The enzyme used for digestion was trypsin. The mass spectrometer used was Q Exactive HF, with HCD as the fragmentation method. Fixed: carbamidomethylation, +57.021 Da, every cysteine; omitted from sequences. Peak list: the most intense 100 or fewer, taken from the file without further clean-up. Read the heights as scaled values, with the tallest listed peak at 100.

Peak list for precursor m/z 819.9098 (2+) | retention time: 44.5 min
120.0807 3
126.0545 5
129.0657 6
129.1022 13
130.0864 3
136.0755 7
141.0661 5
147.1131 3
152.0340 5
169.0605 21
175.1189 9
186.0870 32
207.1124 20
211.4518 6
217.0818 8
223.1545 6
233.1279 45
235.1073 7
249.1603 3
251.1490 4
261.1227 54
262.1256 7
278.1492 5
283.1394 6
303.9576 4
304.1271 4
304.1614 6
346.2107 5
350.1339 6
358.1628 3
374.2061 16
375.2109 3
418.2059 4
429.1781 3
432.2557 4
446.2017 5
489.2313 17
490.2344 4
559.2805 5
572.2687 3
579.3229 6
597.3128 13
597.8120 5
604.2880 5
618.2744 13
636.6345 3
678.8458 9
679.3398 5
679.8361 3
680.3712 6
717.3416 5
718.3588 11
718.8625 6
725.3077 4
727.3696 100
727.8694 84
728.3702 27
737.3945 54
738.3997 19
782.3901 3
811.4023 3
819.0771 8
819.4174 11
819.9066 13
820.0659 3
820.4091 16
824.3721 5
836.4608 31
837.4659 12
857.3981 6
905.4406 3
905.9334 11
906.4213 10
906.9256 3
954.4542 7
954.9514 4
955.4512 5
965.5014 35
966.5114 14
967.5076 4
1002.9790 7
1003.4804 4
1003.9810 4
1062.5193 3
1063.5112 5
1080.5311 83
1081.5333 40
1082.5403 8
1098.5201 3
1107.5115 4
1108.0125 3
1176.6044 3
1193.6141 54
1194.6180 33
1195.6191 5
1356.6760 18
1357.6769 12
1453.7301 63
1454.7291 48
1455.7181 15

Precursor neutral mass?
Subtract 1.00728 from the m/z and multiply the result by 2: 1637.805 Da.

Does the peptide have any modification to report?
Negative.

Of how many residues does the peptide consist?
Its length is 14 residues.

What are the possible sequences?
GQPYIDEVGTFKER
Confidence in the match: confident

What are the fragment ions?
120.0807 -> F immonium, 136.0755 -> Y immonium, 169.0605 -> b2-NH3, 175.1189 -> y1, 186.0870 -> b2, 233.1279 -> int PY-CO, 261.1227 -> int PY, 262.1256 -> int PY 13C, 283.1394 -> b3, 304.1614 -> y2, 358.1628 -> int IDE, 374.2061 -> int PYI, 375.2109 -> int PYI 13C, 418.2059 -> a4, 429.1781 -> b4-NH3, 432.2557 -> y3, 446.2017 -> b4, 489.2313 -> int PYID, 490.2344 -> int PYID 13C, 559.2805 -> b5, 579.3229 -> y4, 597.3128 -> y10^2, 597.8120 -> y10^2 13C, 618.2744 -> int PYIDE, 678.8458 -> y11^2, 680.3712 -> y5, 717.3416 -> int PYIDEV, 718.3588 -> y12-H2O^2, 718.8625 -> y12-H2O^2 13C, 727.3696 -> y12^2, 727.8694 -> y12^2 13C, 728.3702 -> y12^2 13C2, 737.3945 -> y6, 738.3997 -> y6 13C, 782.3901 -> y13-H2O^2, 811.4023 -> prec-NH3^2, 819.9066 -> prec^2, 820.4091 -> prec^2 13C, 836.4608 -> y7, 837.4659 -> y7 13C, 965.5014 -> y8, 966.5114 -> y8 13C, 967.5076 -> y8 13C2, 1062.5193 -> y9-H2O, 1063.5112 -> y9-NH3, 1080.5311 -> y9, 1081.5333 -> y9 13C, 1082.5403 -> y9 13C2, 1193.6141 -> y10, 1194.6180 -> y10 13C, 1195.6191 -> y10 13C2, 1356.6760 -> y11, 1357.6769 -> y11 13C, 1453.7301 -> y12, 1454.7291 -> y12 13C

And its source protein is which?
Myelin protein P0 (Mpz, A0A5F8MPM4), residues 85 to 98.

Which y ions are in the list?
y1, y2, y3, y4, y5, y6, y7, y8, y9, y10, y11 and y12.

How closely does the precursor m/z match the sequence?
The theoretical value, m/z 819.9097, yields a relative error of +0.1 ppm.